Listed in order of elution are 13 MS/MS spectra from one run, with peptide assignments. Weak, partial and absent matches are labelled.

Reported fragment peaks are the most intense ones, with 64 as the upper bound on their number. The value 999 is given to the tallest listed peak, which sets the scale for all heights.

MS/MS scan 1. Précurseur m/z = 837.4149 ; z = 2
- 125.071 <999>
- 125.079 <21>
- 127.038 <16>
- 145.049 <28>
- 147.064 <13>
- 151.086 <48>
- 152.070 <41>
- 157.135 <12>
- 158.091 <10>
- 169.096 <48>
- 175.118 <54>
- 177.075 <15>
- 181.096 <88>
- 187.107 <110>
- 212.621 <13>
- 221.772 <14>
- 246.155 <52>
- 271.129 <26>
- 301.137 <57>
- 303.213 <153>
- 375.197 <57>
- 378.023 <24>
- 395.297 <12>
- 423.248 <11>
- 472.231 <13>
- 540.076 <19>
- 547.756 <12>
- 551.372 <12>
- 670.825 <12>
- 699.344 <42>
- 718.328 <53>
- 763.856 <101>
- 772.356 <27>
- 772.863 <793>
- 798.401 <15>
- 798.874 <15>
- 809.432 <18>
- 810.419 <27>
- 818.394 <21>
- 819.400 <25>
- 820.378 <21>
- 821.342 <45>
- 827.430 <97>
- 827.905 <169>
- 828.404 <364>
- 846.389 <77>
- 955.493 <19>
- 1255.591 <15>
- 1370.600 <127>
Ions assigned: y2+ +RK at 303.213; y7+ at 827.430; y8+ +Q at 955.493; b7+ at 718.328; b8+ +Q at 846.389; b9++ +P at 472.231; b12+ +PSQ at 1255.591; b13+ +D at 1370.600; b14++ +R at 763.856; y7-H2O+ at 809.432; y7-NH3+ at 810.419; a8+ at 818.394; parent-H2O++ at 827.905; parent-NH3++ at 828.404; a8+ 13C at 819.400
Call: GGSSC(cam)LRQPPSQDRK selected as M+1
Confidence in the match: fairly confident
Cleavages seen: 6 of 14; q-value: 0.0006; From protein: CUGBP Elav-like family member 4 (CELF4, Q9BZC1)

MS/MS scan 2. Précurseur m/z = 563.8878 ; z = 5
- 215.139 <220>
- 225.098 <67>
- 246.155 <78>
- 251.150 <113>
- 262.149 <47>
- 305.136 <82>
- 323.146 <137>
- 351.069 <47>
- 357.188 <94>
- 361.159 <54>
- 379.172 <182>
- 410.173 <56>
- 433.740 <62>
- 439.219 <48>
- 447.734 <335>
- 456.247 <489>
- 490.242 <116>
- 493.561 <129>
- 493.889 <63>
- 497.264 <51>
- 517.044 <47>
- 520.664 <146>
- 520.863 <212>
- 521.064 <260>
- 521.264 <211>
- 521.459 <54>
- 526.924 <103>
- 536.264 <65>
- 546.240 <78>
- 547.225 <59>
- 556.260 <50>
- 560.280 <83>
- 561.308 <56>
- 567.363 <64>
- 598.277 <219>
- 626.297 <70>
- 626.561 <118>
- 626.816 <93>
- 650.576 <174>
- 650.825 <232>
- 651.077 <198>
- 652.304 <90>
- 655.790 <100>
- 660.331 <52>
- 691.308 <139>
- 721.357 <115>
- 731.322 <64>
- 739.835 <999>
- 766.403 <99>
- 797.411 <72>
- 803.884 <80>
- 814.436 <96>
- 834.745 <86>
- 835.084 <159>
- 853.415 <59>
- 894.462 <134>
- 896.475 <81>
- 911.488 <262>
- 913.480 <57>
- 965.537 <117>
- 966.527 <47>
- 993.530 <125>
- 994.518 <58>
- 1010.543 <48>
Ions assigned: y9++ at 490.242; y11++ +SE at 598.277; y12++ +D at 655.790; y13++ +A at 691.308; y14++ +P at 739.835; y14+++ at 493.561; y15++ +K at 803.884; y15+++ at 536.264; y16++ +V at 853.415; y23+++ at 834.745; y24^5 +P at 520.664; b2+ +TL at 215.139; y10-NH3++ at 546.240; y14-NH3++ at 731.322; y24^5 13C at 520.863; y24^5 13C2 at 521.064; y24^5 13C3 at 521.264; y23+++ 13C at 835.084
Call: TLPGMNRPIQVKPADSESRGGSSC(cam)LR selected as M+2
Confidence in the match: tentative
Other candidates: TLPGMN(deam)RPIQVKPADSESRGGSSC(cam)LR selected as M+1 (tentative); TLPGMNRPIQ(deam)VKPADSESRGGSSC(cam)LR selected as M+1 (doubtful)
The extra dalton could be deamidation or an isotope peak.
From protein: CUGBP Elav-like family member 4 (CELF4, Q9BZC1)

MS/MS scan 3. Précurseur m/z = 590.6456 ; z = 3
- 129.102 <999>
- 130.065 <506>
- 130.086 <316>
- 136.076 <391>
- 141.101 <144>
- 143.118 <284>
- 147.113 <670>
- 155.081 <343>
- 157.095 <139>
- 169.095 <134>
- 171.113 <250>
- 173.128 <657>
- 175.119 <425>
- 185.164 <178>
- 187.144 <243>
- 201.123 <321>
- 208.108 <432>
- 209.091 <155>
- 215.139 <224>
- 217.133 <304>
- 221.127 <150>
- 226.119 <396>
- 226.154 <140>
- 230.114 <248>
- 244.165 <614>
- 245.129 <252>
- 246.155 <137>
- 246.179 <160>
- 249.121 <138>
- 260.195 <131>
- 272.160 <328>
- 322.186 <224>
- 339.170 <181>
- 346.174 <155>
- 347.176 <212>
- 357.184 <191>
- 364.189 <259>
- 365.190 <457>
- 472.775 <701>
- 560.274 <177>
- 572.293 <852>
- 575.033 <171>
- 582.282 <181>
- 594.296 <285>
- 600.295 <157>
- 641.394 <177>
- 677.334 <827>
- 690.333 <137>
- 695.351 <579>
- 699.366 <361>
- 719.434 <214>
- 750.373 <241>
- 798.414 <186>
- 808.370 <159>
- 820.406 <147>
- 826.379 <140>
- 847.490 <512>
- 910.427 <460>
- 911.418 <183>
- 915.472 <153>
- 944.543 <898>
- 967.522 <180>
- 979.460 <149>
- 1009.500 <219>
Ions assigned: y1+ +K at 147.113; y2+ +V at 246.179; y3++ +V at 173.128; y7+ at 719.434; y9+ +GA at 847.490; y10+ +P at 944.543; y10++ at 472.775; b3+ +ALH at 322.186; b6+ +GSQ at 594.296; b7+ +T at 695.351; b8+ +M at 826.379; y1-H2O+ at 129.102; y1-NH3+ at 130.086; b7-H2O+ at 677.334; b7-H2O++ at 339.170; b8-H2O+ at 808.370; internal-PGA at 226.119
Call: ALHGSQTMPGASSSLVVK
Confidence in the match: confident
Cleavages seen: 9 of 17; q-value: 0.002

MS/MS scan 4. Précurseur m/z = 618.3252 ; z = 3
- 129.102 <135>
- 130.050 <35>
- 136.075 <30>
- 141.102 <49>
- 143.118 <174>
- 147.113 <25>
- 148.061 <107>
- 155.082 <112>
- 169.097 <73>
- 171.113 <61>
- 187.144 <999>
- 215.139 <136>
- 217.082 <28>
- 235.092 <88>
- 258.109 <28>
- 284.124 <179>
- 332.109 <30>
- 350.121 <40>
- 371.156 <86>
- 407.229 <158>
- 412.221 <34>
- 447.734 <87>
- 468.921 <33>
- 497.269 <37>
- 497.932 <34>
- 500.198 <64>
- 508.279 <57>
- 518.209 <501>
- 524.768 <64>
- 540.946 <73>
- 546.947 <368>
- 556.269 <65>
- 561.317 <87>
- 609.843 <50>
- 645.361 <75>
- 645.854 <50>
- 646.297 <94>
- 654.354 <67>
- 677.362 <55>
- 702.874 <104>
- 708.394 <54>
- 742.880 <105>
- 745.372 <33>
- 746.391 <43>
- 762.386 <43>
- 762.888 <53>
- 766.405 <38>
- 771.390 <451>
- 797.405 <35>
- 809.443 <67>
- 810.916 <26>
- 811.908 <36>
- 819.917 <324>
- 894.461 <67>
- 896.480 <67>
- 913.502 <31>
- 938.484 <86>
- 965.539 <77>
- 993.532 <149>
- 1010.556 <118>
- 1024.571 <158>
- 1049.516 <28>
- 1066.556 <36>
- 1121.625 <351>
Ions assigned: y1+ +E at 148.061; y2+ +S at 235.092; y3+ +D at 350.121; y5+ +PA at 518.209; y7+ +VK at 745.372; y12++ at 677.362; y13++ +M at 742.880; y14++ +G at 771.390; y15++ +P at 819.917; y15+++ at 546.947; b2+ +TL at 215.139; y1-H2O+ at 130.050; y2-H2O+ at 217.082; y3-H2O+ at 332.109; y5-H2O+ at 500.198; y14-H2O++ at 762.386; y15-H2O++ at 810.916; b13-NH3++ at 708.394; a2+ at 187.144; internal-PA-CO at 141.102; internal-PG at 155.082; internal-PA at 169.097; internal-PAD at 284.124; internal-PADS at 371.156; internal-KPAD at 412.221; internal-PGMNR at 556.269; y14-H2O++ 13C at 762.888
Call: TLPGMNRPIQVKPADSE
Confidence in the match: confident
Cleavages seen: 9 of 16; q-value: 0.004

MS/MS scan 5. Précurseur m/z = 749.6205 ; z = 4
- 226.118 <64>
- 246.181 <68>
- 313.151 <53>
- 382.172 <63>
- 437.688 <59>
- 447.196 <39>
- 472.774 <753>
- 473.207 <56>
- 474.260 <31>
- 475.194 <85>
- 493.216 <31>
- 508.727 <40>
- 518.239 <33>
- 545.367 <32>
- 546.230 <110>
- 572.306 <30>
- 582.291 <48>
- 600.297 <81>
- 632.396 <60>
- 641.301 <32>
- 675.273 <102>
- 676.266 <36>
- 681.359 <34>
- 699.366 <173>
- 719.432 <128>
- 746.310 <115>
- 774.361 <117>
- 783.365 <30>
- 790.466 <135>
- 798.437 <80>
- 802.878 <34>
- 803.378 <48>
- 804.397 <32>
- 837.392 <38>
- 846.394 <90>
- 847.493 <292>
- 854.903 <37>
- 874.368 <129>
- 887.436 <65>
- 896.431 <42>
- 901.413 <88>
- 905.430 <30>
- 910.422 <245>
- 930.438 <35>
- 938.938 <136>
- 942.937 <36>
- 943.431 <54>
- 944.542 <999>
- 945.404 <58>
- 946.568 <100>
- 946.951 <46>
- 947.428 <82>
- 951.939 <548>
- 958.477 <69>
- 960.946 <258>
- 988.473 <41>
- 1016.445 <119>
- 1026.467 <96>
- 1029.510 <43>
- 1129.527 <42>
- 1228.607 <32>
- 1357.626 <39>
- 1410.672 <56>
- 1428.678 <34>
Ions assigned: y2+ +VK at 246.181; y5+ +SLV at 545.367; y6+ +S at 632.396; y7+ +S at 719.432; y8+ +A at 790.466; y9+ +G at 847.493; y10+ +P at 944.542; y10++ at 472.774; b4+ at 475.194; b5+ +A at 546.230; b6+ +E at 675.273; b7+ +A at 746.310; b8+ +Q at 874.368; b8++ at 437.688; b9+ +A at 945.404; b9++ at 473.207; b10+ +A at 1016.445; b10++ at 508.727; b11+ +I at 1129.527; b14+ +N(-nh3)AL at 1410.672; b15++ +H at 774.361; b16++ +G at 802.878; b17++ +S at 846.394; b18++ +Q at 910.422; b19++ +T at 960.946; b20++ +M at 1026.467; b17-H2O++ at 837.392; b18-H2O++ at 901.413; b19-H2O++ at 951.939; a4+ at 447.196; a5+ at 518.239; internal-PGA at 226.118; internal-PGAS at 313.151; b16++ 13C at 803.378
Call: YSSHAEAQAAIN(-nh3)ALHGSQTMPGASSSLVVK
Confidence in the match: leaning

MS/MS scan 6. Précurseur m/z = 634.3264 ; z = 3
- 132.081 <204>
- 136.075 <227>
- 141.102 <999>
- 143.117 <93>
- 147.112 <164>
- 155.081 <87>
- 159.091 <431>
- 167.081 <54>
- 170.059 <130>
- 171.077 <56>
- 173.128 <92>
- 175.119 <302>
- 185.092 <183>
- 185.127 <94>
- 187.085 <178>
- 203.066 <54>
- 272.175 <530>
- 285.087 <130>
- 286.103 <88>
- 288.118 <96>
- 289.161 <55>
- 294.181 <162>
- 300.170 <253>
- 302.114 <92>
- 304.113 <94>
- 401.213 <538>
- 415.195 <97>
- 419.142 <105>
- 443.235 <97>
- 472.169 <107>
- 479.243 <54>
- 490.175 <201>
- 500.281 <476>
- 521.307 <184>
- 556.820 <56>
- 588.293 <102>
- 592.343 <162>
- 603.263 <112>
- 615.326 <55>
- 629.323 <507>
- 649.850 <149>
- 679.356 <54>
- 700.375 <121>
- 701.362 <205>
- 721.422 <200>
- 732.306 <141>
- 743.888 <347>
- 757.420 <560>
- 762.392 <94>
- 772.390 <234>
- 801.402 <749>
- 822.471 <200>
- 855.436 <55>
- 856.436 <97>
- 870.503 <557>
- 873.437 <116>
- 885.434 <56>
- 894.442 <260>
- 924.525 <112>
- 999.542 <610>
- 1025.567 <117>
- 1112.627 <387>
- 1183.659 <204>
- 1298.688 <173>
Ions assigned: y1+ +R at 175.119; y5+ at 700.375; y11++ at 743.888; y12++ +N(deam) at 801.402; b2+ +WL at 300.170; b3+ +N(deam) at 415.195; a2+ at 272.175; Imm-Y at 136.075; Imm-W at 159.091
Call: WLN(deam)QQTRWSKSYFR
Confidence in the match: doubtful
Other candidates: WLNQQTRWSKSYFR selected as M+1 (doubtful)
The extra dalton could be deamidation or an isotope peak.

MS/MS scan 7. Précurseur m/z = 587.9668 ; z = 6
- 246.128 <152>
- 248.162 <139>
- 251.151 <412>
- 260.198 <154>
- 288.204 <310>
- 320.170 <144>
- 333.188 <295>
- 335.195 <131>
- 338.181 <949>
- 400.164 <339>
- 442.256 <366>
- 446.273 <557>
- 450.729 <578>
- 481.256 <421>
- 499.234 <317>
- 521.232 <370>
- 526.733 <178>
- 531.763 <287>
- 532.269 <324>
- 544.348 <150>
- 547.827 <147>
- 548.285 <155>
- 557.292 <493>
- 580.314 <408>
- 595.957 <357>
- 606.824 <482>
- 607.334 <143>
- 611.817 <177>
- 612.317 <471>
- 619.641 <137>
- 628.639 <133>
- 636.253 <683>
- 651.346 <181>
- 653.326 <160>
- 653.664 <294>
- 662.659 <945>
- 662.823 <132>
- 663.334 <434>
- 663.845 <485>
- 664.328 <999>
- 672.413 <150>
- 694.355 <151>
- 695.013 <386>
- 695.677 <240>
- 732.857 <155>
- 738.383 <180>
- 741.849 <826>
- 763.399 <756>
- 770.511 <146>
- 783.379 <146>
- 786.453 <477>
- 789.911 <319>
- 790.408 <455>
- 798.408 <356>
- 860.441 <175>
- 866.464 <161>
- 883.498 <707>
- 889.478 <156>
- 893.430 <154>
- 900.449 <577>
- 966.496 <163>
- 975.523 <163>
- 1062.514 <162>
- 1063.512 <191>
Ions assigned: y2+ +TK at 248.162; y3+ +S at 335.195; y6+ +TNN at 664.328; y7+ +V at 763.399; y8+ +H at 900.449; y8++ at 450.729; y10++ +NV at 557.292; y11++ +V at 606.824; y12++ +N at 663.845; b3+ +SLH at 338.181; b5+ +LE at 580.314; b6+ +A at 651.346; b7+ +S at 738.383; b9+ +LD at 966.496; b11++ +KE at 612.317; b16+++ at 619.641; b17+++ +E at 662.659; b18+++ +P at 695.013; y10-H2O++ at 548.285; b3-H2O+ at 320.170; internal-LH at 251.151
Call: SLHLEASLDKELYYHGEPLNVNVHVTNNSTK selected as M+1
Confidence in the match: fairly confident
Cleavages seen: 17 of 30; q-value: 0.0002; From protein: Beta-arrestin-2 (ARRB2, P32121)

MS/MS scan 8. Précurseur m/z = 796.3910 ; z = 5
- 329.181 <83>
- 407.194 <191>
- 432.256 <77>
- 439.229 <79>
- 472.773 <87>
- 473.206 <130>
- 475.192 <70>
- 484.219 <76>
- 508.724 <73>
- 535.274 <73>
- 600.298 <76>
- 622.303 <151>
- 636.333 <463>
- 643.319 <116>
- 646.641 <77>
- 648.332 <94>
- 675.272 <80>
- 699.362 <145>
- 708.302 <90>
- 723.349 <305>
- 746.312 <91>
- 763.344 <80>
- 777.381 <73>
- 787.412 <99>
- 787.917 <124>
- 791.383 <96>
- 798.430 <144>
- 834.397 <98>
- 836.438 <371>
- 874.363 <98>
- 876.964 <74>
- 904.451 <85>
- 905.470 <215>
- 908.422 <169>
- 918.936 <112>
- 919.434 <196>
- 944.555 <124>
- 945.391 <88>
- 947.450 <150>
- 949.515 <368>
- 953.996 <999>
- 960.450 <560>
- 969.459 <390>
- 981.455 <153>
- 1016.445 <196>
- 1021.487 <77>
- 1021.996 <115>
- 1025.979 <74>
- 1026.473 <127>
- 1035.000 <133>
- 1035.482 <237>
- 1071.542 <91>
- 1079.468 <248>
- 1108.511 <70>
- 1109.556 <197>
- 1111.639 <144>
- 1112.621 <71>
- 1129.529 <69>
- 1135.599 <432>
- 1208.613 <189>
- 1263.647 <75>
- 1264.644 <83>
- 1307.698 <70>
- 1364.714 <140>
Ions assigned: y3+ +KER at 432.256; y5+ +TD at 648.332; y6+ +D at 763.344; y7+ +A at 834.397; y8+ +F at 981.455; y9+ +K at 1109.556; y10+ +V at 1208.613; y11+ +V at 1307.698; y16++ at 876.964; y17++ +G at 905.470; y18++ +P at 953.996; y18+++ at 636.333; b4+ at 475.192; b6+ +AE at 675.272; b7+ +A at 746.312; b8+ +Q at 874.363; b9+ +A at 945.391; b9++ at 473.206; b10+ +A at 1016.445; b10++ at 508.724; b11+ +I at 1129.529; b18++ at 918.936; b19++ +T at 969.459; b19+++ at 646.641; b32+++ at 1071.542; b19-H2O++ at 960.450; b20-H2O++ at 1025.979; b20-NH3++ at 1026.473; b18++ 13C at 919.434
Call: YSSHAEAQAAINALHGSQTMPGASSSLVVKFADTDKER selected as M+3
Confidence in the match: leaning
Other candidates: YSSHAEAQAAIN(deam)ALHGSQTMPGASSSLVVKFADTDKER selected as M+2 (doubtful); YSSHAEAQAAINALHGSQ(deam)TMPGASSSLVVKFADTDKER selected as M+2 (doubtful)
The extra dalton could be deamidation or an isotope peak.
From protein: CUGBP Elav-like family member 4 (CELF4, Q9BZC1)

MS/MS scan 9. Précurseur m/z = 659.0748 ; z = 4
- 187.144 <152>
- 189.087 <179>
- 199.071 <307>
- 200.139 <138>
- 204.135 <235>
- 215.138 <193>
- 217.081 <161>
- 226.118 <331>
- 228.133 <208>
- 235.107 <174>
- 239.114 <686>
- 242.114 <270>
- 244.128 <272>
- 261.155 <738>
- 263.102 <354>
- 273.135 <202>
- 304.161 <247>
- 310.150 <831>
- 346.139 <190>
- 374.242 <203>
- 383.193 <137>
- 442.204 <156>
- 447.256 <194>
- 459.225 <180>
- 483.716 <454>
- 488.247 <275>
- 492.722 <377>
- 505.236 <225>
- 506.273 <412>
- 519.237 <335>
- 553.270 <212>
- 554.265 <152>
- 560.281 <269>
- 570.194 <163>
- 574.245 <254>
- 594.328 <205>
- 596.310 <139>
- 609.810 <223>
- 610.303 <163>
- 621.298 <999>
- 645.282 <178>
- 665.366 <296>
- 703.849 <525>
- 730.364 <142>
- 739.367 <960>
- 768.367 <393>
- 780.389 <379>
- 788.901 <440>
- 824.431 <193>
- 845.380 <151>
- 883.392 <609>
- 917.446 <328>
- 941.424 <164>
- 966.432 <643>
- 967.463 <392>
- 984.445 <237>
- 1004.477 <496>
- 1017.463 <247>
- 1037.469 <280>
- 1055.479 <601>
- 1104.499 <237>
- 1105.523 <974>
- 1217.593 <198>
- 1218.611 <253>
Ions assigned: no ion series assigned
Call: not identified

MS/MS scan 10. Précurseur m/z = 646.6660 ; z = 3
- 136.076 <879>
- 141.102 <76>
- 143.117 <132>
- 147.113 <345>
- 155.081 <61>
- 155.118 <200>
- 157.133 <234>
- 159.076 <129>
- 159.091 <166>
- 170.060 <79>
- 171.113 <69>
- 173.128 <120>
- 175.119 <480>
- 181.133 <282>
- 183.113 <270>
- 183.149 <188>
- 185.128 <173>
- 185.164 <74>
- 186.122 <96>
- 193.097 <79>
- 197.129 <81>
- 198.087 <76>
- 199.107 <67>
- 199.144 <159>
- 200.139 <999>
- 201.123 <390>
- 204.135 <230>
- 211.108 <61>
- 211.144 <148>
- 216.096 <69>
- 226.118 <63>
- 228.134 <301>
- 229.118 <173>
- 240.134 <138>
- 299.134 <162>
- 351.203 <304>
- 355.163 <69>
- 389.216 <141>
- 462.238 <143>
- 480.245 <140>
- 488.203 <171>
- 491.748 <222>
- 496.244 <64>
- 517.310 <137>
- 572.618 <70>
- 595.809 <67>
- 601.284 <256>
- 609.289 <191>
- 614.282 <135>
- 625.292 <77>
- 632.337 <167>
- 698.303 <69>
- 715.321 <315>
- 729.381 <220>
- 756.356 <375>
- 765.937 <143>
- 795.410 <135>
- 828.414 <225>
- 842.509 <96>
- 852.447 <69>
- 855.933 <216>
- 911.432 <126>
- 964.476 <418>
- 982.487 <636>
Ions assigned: y1+ +K at 147.113; y2+ +G at 204.135; y3+ +F at 351.203; y4+ +E at 480.245; y5+ +E at 609.289; y6+ +F at 756.356; y8+ +P(ox)L at 982.487; y8++ at 491.748; y14++ at 855.933; b2+ +NL at 228.134; b6+ at 715.321; b7+ +L at 828.414; y2-H2O+ at 186.122; y4-H2O+ at 462.238; y8-H2O+ at 964.476; b2-NH3+ at 211.108; b6-NH3+ at 698.303; a2+ at 200.139; internal-LD-CO at 201.123; internal-LD at 229.118
Call: NLDEKDLKP(ox)LFEEFGK
Confidence in the match: leaning

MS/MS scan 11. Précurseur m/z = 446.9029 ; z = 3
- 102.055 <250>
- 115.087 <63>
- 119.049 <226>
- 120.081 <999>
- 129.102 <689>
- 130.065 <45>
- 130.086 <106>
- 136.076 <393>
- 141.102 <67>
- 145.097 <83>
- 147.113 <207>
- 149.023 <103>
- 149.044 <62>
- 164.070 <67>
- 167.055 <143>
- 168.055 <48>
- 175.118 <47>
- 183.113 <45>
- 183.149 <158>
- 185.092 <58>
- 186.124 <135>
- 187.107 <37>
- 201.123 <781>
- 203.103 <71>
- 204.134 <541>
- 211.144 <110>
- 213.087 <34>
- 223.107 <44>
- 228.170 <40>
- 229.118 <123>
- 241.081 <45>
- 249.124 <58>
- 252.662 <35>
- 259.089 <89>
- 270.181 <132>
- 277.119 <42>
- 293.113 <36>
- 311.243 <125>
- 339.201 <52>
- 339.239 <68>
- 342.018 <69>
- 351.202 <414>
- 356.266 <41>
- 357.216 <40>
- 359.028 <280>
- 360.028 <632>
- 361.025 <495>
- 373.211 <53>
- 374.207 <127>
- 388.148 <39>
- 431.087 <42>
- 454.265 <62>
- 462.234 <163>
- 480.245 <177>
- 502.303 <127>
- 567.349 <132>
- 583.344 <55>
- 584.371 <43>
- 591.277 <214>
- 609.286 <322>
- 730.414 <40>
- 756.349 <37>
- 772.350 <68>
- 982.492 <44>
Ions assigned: no ion series assigned
Call: unassigned

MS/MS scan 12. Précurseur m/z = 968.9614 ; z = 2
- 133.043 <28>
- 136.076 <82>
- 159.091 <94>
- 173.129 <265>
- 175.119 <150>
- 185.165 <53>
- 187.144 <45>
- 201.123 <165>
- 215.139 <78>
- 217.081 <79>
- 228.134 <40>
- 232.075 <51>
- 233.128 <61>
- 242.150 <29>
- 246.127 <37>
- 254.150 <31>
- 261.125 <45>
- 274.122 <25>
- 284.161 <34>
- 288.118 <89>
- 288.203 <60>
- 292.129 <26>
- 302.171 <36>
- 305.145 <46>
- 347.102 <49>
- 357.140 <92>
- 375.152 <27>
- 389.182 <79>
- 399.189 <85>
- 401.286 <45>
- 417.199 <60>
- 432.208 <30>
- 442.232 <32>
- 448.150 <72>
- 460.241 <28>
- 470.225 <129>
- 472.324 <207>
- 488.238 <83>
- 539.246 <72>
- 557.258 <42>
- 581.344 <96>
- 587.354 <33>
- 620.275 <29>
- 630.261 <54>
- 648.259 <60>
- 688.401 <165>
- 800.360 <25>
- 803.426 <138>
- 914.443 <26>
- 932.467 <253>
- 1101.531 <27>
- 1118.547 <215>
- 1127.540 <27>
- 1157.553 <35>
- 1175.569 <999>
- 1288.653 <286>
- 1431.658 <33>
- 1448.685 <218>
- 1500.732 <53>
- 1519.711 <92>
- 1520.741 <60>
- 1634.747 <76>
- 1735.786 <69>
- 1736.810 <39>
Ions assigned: y10+ at 1288.653; y11+ +C(cam) at 1448.685; y12+ +A at 1519.711; y14+ +ES at 1735.786; b2+ +LS at 201.123; b4+ +ES at 417.199; b5+ +A at 488.238; b6+ +C(cam) at 648.259; y11-NH3+ at 1431.658; b4-H2O+ at 399.189; b5-H2O+ at 470.225; b6-H2O+ at 630.261; a2+ at 173.129; a3+ at 302.171; a5+ at 460.241; a6+ at 620.275; internal-ESA at 288.118; internal-SESA at 375.152; internal-ESAC(cam) at 448.150; Imm-C(cam) at 133.043; Imm-Y at 136.076
Call: LSESAC(cam)RFYSQQM(ox)KGK selected as M+1
Confidence in the match: tentative

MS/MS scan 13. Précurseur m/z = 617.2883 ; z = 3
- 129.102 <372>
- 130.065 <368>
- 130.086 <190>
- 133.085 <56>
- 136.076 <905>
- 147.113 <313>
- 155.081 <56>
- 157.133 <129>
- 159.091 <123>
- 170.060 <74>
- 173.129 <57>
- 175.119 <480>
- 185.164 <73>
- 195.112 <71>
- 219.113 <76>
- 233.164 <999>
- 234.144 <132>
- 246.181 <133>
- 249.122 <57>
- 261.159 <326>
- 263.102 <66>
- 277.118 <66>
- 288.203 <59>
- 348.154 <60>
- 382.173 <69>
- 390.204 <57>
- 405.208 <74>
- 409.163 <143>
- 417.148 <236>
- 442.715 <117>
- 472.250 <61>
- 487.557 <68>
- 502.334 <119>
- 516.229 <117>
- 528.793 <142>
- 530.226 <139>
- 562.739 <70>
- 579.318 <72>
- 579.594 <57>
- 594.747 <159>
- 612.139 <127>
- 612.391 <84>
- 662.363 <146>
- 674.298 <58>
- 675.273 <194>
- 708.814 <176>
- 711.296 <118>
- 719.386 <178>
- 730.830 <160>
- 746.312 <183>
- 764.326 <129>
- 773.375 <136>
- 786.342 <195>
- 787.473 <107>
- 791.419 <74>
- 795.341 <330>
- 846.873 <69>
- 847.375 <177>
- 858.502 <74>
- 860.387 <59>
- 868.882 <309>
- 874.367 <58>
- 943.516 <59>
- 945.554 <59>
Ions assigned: y1+ +R at 175.119; y2+ +L at 288.203; y4+ +TI at 502.334; y5+ +C(cam) at 662.363; y6+ +E at 791.419; y12++ at 730.830; y12+++ at 487.557; y13++ +E at 795.341; y14++ +F at 868.882; y14+++ at 579.594; b2+ +LF at 261.159; b3+ +E at 390.204; y13-H2O++ at 786.342; a2+ at 233.164; internal-FEA at 348.154
Call: LFEAFGNIEEC(cam)TILR with a calcium ion in place of two protons (+37.947 Da); the site is not settled
Confidence in the match: fairly confident
From protein: CUGBP Elav-like family member 4 (CELF4, Q9BZC1)

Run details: The material is from Homo sapiens. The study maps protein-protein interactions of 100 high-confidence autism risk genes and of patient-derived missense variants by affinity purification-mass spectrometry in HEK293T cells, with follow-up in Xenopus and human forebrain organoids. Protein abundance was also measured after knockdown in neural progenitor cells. Experimental condition: method: Orbitrap Fusion Lumos, label-free. enzyme=trypsin. Fragmentation by HCD.